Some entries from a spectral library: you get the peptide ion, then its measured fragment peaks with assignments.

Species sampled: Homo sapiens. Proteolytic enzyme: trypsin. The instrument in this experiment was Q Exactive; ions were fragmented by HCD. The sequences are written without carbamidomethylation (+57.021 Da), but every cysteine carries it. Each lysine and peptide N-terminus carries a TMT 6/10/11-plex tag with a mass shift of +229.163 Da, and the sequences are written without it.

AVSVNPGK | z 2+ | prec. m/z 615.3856
(136.076,39)
(143.081,34)
(171.076,193)
(173.150,32)
(175.119,54)
(176.160,31)
(186.087,57)
(186.153,27)
(187.071,36)
(188.160,44)
(229.167,26)
(230.170,1000) <intact tag>
(242.114,25)
(248.181,188)
(258.109,28)
(273.212,197) <a1>
(301.190,54)
(301.208,527) <b1>
(320.005,25)
(344.214,35)
(345.198,57)
(372.281,115) <a2>
(373.221,27)
(376.233,46)
(376.276,319) <y1>
(387.268,43)
(400.276,395) <b2>
(402.219,37)
(433.298,45) <y2>
(479.310,30)
(487.253,41)
(487.308,448) <b3>
(530.284,173)
(530.350,923) <y3>
(536.330,32)
(550.329,112)
(558.381,144) <a4>
(568.366,38) <b4-18>
(573.321,48)
(574.325,51)
(582.846,45)
(586.375,280) <b4>
(601.316,155)
(606.871,115) <prec-17(2+)>
(627.369,40) <y4-17>
(644.393,241) <y4>
(655.956,30)
(663.319,30)
(672.426,45) <a5>
(700.419,431) <b5>
(743.460,36) <y5>
(771.383,42)
(830.495,219) <y6>
(843.420,27)
(929.563,137) <y7>
(944.528,40)
(978.780,31)
(1000.600,136)
(1007.548,37)
(1072.637,289)
(1074.647,107)
(1075.649,330)
(1215.832,31)
(1264.568,35)
Assignment confidence: 0.99

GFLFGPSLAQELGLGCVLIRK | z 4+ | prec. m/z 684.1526
(120.081,148) <immonium F>
(157.097,89) <internal PS-28>
(167.082,173) <internal PS-18>
(171.113,54) <internal LG>
(183.077,54)
(185.092,70) <internal PS>
(200.103,150) <internal AQ>
(218.059,51) <internal GC>
(224.103,400) <internal GPS-18>
(230.113,64) <internal QE-28>
(230.170,301) <intact tag>
(240.098,86) <internal QE-18>
(241.082,91)
(242.114,79) <internal GPS>
(258.108,146) <internal QE>
(280.166,52)
(287.192,102) <b1>
(317.128,50) <internal GCV>
(329.146,78) <internal AQE>
(371.171,58)
(376.276,232) <y1>
(406.265,118) <a2>
(434.260,446) <b2>
(454.266,63)
(459.259,164)
(501.802,50)
(509.326,67) <y6(2+)>
(515.350,134) <y2-17>
(515.799,59)
(519.350,165) <a3>
(537.836,380) <y7(2+)>
(547.344,829) <b3>
(594.379,207) <y8(2+)>
(622.889,986) <y9(2+)>
(628.435,138) <y3-17>
(666.417,154) <a4>
(679.431,617) <y10(2+)>
(694.413,897) <b4>
(734.949,80) <y11-18(2+)>
(741.518,152) <y4-17>
(743.953,385) <y11(2+)>
(751.434,1000) <b5>
(758.547,52) <y4>
(799.472,190) <y12-17(2+)>
(807.982,240) <y12(2+)>
(840.587,50) <y5-17>
(843.501,169) <y13(2+)>
(844.002,193) <y13(2+) iso1>
(887.509,50)
(907.524,151) <a7>
(917.508,485) <b7-18>
(935.520,400) <b7>
(1020.609,80) <a8>
(1030.591,72) <b8-18>
(1048.602,141) <b8>
(1057.641,71) <y7-17>
(1074.664,140) <y7>
(1086.651,53)
(1087.645,96)
(1091.648,53) <a9>
(1119.639,149) <b9>
(1200.734,88)
(1244.772,102) <y9>
(1329.777,51)
Assignment confidence: 0.99